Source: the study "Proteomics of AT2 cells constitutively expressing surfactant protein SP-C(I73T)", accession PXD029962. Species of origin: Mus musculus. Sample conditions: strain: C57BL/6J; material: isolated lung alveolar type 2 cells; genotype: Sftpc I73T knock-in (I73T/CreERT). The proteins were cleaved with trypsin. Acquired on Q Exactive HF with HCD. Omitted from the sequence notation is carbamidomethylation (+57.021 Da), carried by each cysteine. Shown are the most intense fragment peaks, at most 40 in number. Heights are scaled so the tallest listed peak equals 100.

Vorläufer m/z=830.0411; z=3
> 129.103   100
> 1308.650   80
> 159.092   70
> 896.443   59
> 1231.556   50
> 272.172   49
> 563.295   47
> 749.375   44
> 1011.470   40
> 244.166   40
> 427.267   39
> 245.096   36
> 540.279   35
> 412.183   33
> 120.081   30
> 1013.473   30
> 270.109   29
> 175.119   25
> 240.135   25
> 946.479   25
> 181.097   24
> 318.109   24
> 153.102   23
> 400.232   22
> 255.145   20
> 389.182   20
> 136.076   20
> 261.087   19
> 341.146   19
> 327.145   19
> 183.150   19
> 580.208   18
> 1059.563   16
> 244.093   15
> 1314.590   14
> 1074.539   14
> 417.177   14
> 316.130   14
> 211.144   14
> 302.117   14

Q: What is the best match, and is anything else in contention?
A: {"GTWEKPGDAAPM(ox)GYDFWYQPR": 0.99}

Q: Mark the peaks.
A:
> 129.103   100 ?
> 1308.650   80 ?
> 159.092   70 imm. W
> 896.443   59 y6
> 1231.556   50 y9
> 272.172   49 y2
> 563.295   47 y4
> 749.375   44 y5
> 1011.470   40 y7
> 244.166   40 ?
> 427.267   39 ?
> 245.096   36 int PM(ox)
> 540.279   35 ?
> 412.183   33 int PGDAA
> 120.081   30 imm. F
> 1013.473   30 b10
> 270.109   29 int PGD
> 175.119   25 y1
> 240.135   25 int AAP
> 946.479   25 ?
> 181.097   24 ?
> 318.109   24 ?
> 153.102   23 ?
> 400.232   22 y3
> 255.145   20 y2-NH3
> 389.182   20 int YQP
> 136.076   20 imm. Y
> 261.087   19 ?
> 341.146   19 int PGDA
> 327.145   19 b3-H2O
> 183.150   19 ?
> 580.208   18 int PM(ox)GYD
> 1059.563   16 ?
> 244.093   15 int GDA
> 1314.590   14 b13
> 1074.539   14 ?
> 417.177   14 int TWE
> 316.130   14 int WE
> 211.144   14 ?
> 302.117   14 int PM(ox)G

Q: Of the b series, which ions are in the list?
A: b10 and b13.